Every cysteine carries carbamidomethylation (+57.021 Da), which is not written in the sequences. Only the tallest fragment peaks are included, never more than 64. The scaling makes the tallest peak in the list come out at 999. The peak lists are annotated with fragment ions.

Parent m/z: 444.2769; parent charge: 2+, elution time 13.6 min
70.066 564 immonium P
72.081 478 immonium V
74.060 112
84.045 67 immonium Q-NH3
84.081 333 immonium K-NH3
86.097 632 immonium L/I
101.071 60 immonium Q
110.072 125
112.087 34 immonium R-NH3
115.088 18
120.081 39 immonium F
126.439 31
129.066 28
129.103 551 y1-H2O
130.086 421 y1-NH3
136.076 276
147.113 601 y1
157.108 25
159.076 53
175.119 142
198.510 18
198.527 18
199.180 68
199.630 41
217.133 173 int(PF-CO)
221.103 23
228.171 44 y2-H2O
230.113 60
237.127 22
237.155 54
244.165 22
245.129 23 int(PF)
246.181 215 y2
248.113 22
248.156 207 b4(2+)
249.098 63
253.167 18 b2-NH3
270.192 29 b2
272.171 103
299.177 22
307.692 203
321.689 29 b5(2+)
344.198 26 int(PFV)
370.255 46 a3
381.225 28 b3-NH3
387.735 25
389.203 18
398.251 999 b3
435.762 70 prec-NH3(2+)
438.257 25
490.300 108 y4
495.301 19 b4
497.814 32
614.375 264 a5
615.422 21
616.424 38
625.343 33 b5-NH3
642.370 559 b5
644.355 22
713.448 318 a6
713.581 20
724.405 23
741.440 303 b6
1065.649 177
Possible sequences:
1. RLQPFVK, secure
Chemical formula: C42H70N12O9
Calculated mass: 886.5389 Da
Share of listed intensity explained: 79%
Protein: D-3-phosphoglycerate dehydrogenase (SMACR_03452, A0A8S8ZXM4)
Location: 388-394
Protein's organism: Sordaria macrospora
Precursor neutral mass: 886.539 Da

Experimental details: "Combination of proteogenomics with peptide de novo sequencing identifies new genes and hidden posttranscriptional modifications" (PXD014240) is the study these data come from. Material from Sordaria macrospora was analysed. Sample details: strain: R19027 (wild type); genotype: wild type; genome: PRJNA391581; material: mycelium; time: 7 days; medium: BMM liquid medium; method: trypsin digestion, pH 8. The proteins had been digested by trypsin.